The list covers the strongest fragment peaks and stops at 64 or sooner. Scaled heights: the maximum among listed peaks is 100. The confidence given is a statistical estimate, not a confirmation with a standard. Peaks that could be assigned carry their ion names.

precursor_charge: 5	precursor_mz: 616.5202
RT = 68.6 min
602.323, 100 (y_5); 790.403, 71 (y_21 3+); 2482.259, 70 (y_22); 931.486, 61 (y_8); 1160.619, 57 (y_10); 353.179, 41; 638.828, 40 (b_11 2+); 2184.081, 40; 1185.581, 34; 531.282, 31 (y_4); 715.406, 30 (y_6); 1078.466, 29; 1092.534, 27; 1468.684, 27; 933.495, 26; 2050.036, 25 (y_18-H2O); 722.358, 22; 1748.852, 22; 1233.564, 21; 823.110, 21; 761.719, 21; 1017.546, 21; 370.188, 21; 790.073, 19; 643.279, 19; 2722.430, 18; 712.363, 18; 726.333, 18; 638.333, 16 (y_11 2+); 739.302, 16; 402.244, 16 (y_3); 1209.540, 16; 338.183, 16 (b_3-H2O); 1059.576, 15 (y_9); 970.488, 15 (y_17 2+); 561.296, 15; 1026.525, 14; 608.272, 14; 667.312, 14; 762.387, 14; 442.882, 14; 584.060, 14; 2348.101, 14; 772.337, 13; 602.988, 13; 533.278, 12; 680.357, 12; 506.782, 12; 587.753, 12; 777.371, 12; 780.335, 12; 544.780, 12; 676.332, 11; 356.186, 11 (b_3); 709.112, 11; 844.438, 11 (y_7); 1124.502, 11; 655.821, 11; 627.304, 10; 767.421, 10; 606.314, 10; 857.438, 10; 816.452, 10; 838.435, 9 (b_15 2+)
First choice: VQQLQISVDQHGDNLKN[Deamidated]TKSEIAELNR
Confidence: 85%
Close rivals: VQQLQISVDQHGDN[Deamidated]LKNTKSEIAELNR, probability 10%
Molecular formula: C129H216N40O47
Calculated monoisotopic mass: 3077.5742 Da
Precursor error: -3.1 ppm
Backbone bonds with an ion: 15 of 26
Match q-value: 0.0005
Residues whose order the peaks leave open: V1-Q3, L4-Q5, S7-Q10, G12-L15, L25-R27

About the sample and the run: Biological source: Homo sapiens. The peptides come from proteins digested with trypsin. Acquisition instrument: timsTOF Pro 2.